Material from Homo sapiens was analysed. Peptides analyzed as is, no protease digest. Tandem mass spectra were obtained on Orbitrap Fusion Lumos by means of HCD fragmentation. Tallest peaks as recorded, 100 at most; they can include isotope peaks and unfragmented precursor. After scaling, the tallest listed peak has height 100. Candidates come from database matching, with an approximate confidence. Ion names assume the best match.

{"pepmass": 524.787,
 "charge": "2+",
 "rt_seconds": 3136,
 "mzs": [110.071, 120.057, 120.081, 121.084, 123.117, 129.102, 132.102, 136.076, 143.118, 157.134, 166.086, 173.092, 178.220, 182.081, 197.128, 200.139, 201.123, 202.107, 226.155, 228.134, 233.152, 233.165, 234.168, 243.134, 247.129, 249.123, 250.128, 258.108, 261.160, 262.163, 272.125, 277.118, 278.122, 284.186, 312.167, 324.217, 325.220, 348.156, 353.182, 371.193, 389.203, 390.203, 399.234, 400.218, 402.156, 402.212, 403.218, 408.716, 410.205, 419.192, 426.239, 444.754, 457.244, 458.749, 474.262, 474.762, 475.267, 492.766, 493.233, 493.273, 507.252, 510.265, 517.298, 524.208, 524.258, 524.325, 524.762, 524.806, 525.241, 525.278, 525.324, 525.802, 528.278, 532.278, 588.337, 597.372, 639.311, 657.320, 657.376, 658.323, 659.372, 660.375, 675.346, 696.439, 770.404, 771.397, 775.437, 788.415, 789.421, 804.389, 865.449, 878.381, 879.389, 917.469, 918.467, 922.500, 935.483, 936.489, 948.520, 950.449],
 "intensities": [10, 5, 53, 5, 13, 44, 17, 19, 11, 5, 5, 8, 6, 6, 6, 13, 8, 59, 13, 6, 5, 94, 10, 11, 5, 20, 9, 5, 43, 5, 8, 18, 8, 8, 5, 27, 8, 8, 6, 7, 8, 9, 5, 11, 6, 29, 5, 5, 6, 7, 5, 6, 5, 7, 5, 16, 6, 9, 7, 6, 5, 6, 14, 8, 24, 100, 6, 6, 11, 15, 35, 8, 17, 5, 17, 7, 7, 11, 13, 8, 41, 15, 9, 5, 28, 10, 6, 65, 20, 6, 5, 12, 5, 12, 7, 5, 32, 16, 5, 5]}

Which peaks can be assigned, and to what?
132.102 y1, 389.203 y3, 517.298 y4, 588.337 y5, 659.372 y6, 935.483 y8, 261.160 b2, 390.203 b3, 532.278 b5, 917.469 b8, 243.134 y2-H2O, 371.193 y3-H2O, 771.397 b7-NH3, 233.165 a2, 200.139 AK internal, 249.123 FE-CO internal, 258.108 QE internal, 272.125 EAA internal, 277.118 FE internal, 348.156 FEA internal, 399.234 AAKQ internal, 400.218 EAAK internal, 419.192 FEAA internal, 457.244 AKQE internal, 120.081 immonium F, 121.084 immonium F isotope, 234.168 a2 isotope, 262.163 b2 isotope, 660.375 y6 isotope, 918.467 b8 isotope, 936.489 y8 isotope

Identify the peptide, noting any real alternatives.
IFEAAKQEL (0.99)

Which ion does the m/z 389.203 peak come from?
The signal at m/z 389.203 corresponds to y3, namely the last 3 residues (QEL), charge 1+.